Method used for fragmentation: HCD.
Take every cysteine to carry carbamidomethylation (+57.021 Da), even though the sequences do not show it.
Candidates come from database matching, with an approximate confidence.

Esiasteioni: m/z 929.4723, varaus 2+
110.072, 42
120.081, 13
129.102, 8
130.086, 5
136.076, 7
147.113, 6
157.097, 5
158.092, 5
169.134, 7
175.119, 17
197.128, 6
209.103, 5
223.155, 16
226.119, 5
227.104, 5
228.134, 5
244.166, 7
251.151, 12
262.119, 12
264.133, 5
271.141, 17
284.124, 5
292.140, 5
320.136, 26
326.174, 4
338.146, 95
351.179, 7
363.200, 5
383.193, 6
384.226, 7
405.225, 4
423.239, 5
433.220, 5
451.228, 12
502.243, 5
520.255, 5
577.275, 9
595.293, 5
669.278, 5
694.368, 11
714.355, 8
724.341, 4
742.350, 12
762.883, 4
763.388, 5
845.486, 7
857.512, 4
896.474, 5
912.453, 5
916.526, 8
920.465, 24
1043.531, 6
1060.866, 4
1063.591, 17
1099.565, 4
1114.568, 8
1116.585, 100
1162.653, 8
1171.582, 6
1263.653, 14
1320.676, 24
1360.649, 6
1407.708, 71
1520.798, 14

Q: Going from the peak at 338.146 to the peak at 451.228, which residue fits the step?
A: gap=113.082; residue=leucine or isoleucine (L/I); residue mass=113.084

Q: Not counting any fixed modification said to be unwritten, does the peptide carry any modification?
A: No.

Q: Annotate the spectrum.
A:
110.072: imm H
120.081: imm F
158.092: y1-NH3
169.134: int. PV-CO
175.119: y1
197.128: int. PV
209.103: int. AH
223.155: int. HI-CO
227.104: int. PE
251.151: int. HI
320.136: b3-H2O
326.174: int. VPE
338.146: b3
423.239: a4
433.220: b4-H2O
451.228: b4
520.255: b5-H2O
577.275: b6-H2O
694.368: y5
714.355: a7
724.341: b7-H2O
742.350: b7
920.465: y7
1099.565: y9-NH3
1116.585: y9
1320.676: y11
1407.708: y12
1520.798: y13

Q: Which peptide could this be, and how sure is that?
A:
  EAHISGFPVPEVSWFR (confident, 99%)

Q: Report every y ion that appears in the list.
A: y1, y5, y7, y9, y11, y12 and y13.

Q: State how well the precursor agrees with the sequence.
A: Error +4.9 ppm vs. calculated m/z 929.4678.